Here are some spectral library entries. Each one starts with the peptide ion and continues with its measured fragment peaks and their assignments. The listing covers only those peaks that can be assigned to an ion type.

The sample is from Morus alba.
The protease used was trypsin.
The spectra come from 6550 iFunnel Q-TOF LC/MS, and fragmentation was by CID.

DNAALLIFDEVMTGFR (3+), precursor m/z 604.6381
72.0803 33 immonium V
74.0598 16 immonium T
84.0442 12 immonium E-H2O
86.0957 27 immonium L/I
102.0531 8 immonium E
104.0515 43 immonium M
120.0800 44 immonium F
213.0498 8 b2-NH3
227.1743 15 LL internal
229.1175 19 EV internal
230.0780 22 b2
256.1662 21 AAL internal
263.0995 21 FD internal
301.1117 17 b3
322.1828 22 y2
355.1295 26 b4-NH3
379.2068 31 y3
411.2036 10 y7-H2O^2+
469.2023 11 y8-NH3^2+
475.1811 11 DEVM internal
480.2553 72 y4
485.2391 40 b5
581.2903 19 b6-NH3
598.3195 28 b6
611.2974 100 y5
694.3748 14 b7-NH3
710.3597 39 y6
711.4056 19 b7
1084.5115 9 b10-H2O
1101.4832 12 y9
1102.5284 29 b10
Chance of being right: 0.99

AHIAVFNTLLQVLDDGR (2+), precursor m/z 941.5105
209.1020 100 b2
322.1847 69 b3
393.2192 40 b4
492.2875 67 b5
639.3522 24 b6
802.3969 22 y7
905.9825 36 y16^2+
932.9907 47 prec-NH3^2+
967.5264 23 b9
1390.7114 34 y12
1391.7255 39 y12 iso1
1489.7845 23 y13
1560.8340 31 y14
Chance of being right: 0.99